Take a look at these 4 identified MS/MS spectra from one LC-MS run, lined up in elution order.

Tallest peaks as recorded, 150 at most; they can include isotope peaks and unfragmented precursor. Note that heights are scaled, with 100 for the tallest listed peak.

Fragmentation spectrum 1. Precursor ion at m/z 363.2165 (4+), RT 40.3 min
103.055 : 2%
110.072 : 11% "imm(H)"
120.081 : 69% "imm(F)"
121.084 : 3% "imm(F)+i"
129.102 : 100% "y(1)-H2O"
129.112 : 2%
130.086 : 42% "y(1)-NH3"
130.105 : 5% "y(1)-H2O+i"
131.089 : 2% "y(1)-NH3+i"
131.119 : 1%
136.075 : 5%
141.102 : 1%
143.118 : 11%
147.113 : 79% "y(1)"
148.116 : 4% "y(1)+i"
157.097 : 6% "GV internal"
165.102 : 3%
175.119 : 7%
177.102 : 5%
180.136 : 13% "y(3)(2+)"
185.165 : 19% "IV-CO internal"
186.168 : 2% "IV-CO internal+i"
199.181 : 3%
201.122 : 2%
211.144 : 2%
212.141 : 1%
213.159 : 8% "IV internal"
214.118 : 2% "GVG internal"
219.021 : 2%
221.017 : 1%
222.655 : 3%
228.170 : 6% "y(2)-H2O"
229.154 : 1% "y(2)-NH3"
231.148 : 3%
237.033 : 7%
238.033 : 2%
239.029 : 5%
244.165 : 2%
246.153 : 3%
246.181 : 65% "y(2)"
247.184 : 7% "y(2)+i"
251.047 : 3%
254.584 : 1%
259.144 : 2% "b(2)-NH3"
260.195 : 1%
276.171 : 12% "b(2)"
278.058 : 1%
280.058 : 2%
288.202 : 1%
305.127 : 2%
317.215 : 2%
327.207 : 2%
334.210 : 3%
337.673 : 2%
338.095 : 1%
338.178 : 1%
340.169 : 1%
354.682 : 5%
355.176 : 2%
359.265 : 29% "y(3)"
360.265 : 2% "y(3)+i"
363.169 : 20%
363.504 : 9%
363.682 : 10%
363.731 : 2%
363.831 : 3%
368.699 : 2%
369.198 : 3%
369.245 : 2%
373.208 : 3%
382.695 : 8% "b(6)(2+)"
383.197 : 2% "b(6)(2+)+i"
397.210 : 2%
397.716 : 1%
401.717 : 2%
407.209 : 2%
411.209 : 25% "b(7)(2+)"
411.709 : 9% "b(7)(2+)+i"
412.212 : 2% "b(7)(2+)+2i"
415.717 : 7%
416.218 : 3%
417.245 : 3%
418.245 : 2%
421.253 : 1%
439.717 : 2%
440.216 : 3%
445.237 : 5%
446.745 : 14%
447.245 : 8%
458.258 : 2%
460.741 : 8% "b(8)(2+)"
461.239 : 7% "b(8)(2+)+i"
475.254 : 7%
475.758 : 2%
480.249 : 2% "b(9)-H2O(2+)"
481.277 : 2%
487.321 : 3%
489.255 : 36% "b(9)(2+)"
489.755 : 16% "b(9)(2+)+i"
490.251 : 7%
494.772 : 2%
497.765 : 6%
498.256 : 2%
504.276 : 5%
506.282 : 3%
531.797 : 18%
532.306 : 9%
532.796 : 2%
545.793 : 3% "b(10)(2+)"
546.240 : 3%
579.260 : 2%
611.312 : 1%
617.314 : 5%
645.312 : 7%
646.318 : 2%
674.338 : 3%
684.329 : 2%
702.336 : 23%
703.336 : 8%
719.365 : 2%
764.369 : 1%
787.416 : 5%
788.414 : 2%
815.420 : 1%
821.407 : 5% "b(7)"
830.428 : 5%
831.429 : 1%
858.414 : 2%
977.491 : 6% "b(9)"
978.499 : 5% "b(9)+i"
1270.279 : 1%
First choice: FKGFFHGVGIIVK at M+1 - confident
Calculated mass: 1447.8340 Da | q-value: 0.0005 | From protein: Citrate transport protein (PSYICH_LOCUS4756, A0A9P0CRV4) | Location: 168-180 | Taxon: Psylliodes chrysocephalus | Residues the ladder does not order: F1-K2, G3-H6

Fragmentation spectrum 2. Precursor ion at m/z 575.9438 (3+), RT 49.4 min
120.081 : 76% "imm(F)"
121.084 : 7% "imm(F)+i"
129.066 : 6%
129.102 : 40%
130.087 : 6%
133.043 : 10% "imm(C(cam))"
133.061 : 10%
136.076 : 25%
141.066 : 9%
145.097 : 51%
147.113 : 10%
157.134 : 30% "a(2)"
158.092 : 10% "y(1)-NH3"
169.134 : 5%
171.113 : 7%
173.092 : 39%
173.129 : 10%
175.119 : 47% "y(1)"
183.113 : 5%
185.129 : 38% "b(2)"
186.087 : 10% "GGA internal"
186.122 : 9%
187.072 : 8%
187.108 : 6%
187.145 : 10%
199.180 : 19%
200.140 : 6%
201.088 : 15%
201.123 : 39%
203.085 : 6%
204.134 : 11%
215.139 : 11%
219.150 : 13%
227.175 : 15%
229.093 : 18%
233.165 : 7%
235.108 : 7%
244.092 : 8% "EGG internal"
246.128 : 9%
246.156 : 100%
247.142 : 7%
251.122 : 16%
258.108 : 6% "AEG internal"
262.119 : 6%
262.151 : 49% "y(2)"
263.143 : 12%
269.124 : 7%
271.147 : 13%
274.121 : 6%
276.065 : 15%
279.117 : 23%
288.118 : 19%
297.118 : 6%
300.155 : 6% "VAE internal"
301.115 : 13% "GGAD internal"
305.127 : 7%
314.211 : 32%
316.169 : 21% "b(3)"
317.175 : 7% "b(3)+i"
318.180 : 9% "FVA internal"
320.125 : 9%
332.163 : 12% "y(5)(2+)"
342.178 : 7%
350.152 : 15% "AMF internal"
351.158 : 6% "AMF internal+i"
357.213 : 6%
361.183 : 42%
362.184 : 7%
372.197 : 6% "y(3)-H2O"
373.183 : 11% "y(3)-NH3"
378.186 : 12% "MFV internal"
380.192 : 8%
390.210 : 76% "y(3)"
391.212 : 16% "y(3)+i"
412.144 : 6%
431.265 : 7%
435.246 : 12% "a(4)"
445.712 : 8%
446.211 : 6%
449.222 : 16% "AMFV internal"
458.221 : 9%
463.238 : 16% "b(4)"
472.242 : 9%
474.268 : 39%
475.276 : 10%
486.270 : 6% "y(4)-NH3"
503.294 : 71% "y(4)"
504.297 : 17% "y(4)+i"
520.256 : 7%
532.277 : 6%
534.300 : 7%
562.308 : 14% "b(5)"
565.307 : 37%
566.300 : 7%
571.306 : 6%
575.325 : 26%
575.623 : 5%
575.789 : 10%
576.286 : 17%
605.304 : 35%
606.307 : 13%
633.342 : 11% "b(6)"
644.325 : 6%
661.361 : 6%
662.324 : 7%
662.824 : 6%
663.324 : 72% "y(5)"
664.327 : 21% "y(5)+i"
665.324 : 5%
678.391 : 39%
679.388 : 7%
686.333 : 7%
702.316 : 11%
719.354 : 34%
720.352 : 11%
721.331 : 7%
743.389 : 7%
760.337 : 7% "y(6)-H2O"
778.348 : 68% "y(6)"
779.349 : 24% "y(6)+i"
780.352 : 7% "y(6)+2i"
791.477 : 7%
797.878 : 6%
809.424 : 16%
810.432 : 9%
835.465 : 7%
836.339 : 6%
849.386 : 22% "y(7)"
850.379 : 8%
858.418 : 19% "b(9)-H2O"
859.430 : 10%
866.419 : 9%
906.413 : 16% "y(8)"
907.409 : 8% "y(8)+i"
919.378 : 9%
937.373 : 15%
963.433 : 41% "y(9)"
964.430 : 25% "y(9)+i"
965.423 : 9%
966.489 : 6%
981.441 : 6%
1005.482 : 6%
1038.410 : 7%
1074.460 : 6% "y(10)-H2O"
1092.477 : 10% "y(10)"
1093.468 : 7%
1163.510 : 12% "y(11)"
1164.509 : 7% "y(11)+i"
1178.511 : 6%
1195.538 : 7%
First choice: LAMFVAEGGADC[Carbamidomethyl]LQSR at M+1 - confident
Calculated mass: 1723.8022 Da | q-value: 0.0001 | From protein: Uncharacterized protein (PSYICH_LOCUS5165, A0A9P0CR19) | Location: 139-154 | Taxon: Psylliodes chrysocephalus | Residues the ladder does not order: L1-A2

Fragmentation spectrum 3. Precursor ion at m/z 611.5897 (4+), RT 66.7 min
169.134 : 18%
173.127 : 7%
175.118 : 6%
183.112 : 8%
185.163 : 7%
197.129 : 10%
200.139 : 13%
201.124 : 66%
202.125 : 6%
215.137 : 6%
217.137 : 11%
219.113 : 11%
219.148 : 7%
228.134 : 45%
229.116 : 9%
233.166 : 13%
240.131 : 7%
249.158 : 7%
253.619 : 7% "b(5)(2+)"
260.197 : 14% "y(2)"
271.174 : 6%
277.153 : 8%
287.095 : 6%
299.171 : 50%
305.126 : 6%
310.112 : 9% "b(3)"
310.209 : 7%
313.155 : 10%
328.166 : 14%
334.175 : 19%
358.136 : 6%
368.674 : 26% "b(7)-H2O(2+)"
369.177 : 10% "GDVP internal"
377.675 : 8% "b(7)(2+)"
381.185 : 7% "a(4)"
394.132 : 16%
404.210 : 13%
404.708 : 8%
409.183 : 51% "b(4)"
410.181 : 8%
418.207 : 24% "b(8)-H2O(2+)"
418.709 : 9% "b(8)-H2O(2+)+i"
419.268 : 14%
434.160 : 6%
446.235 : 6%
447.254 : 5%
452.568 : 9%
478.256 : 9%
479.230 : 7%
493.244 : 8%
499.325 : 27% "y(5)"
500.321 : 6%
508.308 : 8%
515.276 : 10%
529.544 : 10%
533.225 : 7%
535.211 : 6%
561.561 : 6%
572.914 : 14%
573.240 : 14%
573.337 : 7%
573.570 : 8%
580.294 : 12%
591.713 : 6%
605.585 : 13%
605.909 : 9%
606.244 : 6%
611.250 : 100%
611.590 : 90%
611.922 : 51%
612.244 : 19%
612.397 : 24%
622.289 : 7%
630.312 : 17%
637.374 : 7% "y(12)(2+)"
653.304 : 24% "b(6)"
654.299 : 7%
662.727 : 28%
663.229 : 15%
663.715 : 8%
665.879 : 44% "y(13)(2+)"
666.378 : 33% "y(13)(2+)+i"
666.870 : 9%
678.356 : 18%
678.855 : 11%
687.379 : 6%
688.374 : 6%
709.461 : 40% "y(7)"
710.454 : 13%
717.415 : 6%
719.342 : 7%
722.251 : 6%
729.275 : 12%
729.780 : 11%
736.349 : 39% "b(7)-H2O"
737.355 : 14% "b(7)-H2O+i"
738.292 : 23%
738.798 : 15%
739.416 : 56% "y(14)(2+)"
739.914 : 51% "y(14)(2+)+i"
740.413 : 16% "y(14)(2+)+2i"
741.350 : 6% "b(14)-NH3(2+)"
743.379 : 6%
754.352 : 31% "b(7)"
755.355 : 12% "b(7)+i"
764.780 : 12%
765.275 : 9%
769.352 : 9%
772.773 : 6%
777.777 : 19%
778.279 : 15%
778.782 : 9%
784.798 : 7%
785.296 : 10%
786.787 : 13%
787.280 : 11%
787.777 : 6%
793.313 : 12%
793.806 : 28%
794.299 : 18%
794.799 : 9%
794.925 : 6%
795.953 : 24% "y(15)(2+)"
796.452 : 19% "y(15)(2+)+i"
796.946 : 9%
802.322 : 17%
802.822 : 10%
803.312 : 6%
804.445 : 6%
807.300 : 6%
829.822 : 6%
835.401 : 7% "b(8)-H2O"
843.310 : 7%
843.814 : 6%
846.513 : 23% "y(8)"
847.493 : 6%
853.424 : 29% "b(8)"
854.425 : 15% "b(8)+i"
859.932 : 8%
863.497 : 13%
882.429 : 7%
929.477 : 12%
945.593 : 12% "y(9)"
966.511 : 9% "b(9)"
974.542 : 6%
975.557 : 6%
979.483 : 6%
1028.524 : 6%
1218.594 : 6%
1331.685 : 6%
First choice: HGDVPFTVLFGNDVVHPIPAAIK - probable
Calculated mass: 2442.3060 Da | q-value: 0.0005 | From protein: CN hydrolase domain-containing protein (PSYICH_LOCUS14671, A0A9P0D7Q9) | Location: 180-202 | Taxon: Psylliodes chrysocephalus | Residues the ladder does not order: H1-D3, N12-V14, P17-I18, P19-A21, I22-K23

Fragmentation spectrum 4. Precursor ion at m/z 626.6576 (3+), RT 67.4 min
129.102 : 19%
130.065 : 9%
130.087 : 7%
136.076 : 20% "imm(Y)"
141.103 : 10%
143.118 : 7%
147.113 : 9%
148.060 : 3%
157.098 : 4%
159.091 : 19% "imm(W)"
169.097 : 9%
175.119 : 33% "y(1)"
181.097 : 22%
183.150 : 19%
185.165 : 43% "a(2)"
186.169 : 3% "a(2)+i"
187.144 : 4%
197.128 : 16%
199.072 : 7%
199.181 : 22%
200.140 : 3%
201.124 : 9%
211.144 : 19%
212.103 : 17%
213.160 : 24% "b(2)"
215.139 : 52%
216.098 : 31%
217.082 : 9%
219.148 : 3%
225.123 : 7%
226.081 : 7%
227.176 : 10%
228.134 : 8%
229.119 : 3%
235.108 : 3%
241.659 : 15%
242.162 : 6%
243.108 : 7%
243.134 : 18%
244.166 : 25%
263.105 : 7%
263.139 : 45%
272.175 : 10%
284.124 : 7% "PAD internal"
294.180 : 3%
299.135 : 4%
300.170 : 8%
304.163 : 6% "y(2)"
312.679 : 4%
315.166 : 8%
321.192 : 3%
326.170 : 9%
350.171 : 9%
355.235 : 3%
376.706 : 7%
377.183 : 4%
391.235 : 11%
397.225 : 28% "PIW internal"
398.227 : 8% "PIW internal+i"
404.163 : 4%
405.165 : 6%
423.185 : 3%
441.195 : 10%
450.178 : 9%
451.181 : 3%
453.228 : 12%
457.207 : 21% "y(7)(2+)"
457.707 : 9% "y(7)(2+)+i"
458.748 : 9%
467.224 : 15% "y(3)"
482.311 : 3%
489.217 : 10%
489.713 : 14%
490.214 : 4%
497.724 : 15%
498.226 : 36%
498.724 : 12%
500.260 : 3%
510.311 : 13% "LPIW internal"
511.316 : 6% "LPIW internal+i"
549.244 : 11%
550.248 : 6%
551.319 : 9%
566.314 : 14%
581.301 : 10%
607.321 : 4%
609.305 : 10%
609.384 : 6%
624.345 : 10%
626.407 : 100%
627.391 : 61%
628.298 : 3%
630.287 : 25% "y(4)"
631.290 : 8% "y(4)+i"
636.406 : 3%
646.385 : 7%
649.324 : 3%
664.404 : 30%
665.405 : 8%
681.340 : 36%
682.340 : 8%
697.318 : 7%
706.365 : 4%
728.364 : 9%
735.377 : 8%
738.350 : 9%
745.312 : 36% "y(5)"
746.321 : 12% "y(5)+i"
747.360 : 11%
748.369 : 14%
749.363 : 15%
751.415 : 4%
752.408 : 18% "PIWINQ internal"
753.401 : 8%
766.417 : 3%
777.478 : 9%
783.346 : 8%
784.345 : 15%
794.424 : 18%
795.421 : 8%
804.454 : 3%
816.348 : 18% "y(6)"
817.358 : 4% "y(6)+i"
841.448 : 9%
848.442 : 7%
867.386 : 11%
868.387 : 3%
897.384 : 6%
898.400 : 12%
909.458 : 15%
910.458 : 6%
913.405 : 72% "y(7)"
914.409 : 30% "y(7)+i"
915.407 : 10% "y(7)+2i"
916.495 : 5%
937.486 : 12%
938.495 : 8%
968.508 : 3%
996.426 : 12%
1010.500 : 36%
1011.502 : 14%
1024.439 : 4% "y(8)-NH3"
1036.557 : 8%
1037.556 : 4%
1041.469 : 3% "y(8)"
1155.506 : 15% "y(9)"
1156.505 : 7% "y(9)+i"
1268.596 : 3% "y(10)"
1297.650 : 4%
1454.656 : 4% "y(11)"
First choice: VLPIWINQPADYYER at M+1 - confident
Calculated mass: 1875.9519 Da | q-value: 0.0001 | From protein: folate gamma-glutamyl hydrolase (PSYICH_LOCUS14990, A0A9P0GIZ0) | Location: 53-67 | Taxon: Psylliodes chrysocephalus | Residues the ladder does not order: V1-L2, P3-I4

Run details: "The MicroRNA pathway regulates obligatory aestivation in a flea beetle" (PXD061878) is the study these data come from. Sample: Psylliodes chrysocephalus. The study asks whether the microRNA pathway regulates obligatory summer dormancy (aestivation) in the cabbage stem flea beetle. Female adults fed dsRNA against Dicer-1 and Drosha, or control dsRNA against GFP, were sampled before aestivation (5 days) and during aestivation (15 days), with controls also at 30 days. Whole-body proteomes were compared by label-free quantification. Digested with trypsin. Instrument: Q Exactive (fragmentation by HCD).